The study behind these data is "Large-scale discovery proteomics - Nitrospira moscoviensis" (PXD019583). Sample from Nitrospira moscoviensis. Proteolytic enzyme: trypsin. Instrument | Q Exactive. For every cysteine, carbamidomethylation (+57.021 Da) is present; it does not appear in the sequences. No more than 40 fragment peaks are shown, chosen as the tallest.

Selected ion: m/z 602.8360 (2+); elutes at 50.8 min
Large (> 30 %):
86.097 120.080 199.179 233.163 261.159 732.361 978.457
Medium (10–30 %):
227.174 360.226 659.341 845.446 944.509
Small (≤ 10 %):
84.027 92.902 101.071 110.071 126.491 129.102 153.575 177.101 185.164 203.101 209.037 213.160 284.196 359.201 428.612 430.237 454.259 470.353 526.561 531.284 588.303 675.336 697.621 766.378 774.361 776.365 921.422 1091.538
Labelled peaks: 531.284 y4 | 588.303 y5 | 675.336 y6 | 732.361 y7 | 845.446 y8 | 944.509 y9 | 261.159 b2 | 360.226 b3 | 233.163 a2 | 185.164 int. IV-28 | 213.160 int. IV | 86.097 imm L/I | 101.071 imm Q | 120.080 imm F
Likeliest peptide: FIVLGSGQVRE [99%]
Calculated monoisotopic mass: 1203.6612 Da | Source protein: Gamma-glutamyl phosphate reductase (proA, A0A0K2GFW8) | Protein positions: 427-437 | Observed mass: 1203.657 Da
Probably mixed in: ILGFDQTARPS [z=2] - 203.101 y2 | 227.174 b2 | 284.196 b3 | 359.201 y3 | 430.237 y4 | 659.341 y6 | 978.457 y9 | 1091.538 y10